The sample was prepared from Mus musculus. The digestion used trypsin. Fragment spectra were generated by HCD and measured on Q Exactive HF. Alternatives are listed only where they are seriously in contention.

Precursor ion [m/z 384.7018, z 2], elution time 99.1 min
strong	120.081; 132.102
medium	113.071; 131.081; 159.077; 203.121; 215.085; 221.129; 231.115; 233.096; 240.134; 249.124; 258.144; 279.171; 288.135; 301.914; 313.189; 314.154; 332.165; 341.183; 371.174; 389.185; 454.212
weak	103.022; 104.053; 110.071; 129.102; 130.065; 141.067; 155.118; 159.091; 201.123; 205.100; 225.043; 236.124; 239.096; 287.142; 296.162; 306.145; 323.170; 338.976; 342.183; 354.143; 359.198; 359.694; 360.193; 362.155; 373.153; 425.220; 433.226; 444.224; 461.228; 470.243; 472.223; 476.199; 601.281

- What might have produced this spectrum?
  - GTVMTFL (0.95)

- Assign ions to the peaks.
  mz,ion
104.053,Imm-M
120.081,Imm-F
131.081,a2
132.102,y1
141.067,b2-H2O
159.077,b2
201.123,int TV
203.121,int VM-CO
205.100,int MT-CO
215.085,int MT-H2O
221.129,int TF-CO
231.115,int VM
233.096,int MT
240.134,b3-H2O
249.124,int TF
258.144,b3
279.171,y2
314.154,int TVM-H2O
332.165,int TVM
371.174,b4-H2O
389.185,b4
472.223,b5-H2O

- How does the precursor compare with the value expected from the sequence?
  The theoretical value, m/z 384.7017, yields a relative error of +0.4 ppm.